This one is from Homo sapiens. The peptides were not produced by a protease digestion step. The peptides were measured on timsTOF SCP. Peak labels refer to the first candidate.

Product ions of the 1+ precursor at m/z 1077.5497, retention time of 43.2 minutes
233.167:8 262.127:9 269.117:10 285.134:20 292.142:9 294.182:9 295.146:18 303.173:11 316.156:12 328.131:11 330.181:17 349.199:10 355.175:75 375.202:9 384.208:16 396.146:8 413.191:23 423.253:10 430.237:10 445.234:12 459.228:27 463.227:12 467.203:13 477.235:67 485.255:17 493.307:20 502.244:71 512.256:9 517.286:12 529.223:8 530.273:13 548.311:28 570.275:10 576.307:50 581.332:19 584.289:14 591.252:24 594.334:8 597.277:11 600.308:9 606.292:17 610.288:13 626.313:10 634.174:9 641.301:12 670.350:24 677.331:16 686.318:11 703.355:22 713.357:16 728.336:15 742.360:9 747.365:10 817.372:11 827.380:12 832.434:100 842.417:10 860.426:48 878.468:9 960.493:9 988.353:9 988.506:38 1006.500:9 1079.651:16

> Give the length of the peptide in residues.
Residues: 9.

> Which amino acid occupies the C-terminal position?
A, that is, alanine.

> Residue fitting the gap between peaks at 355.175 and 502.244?
Here the gap is 147.069, a match for phenylalanine (F) with its residue mass of 147.068.

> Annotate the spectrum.
y3 +HQA: 355.175
y4 +F: 502.244
y7 +SEV: 817.372
b4: 477.235
b5 +V: 576.307
b7 +FH: 860.426
b8 +Q: 988.506
y5-NH3: 584.289
b4-H2O: 459.228
b7-H2O: 842.417
a2: 233.167
a5: 548.311
a7: 832.434
a8: 960.493
int. SEV: 316.156
int. VFH: 384.208
int. FHQ: 413.191
int. SEVF: 463.227

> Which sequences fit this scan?
FLSEVFHQA
How sure: 99%
Lower-ranked matches: -

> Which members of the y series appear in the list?
y3, y4 and y7.

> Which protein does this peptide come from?
Plasminogen activator inhibitor 2 (SERPINB2, P05120), residues 350 to 358.

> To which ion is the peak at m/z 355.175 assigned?
The m/z 355.175 peak is y3, meaning the last 3 residues (HQA), charge 1+.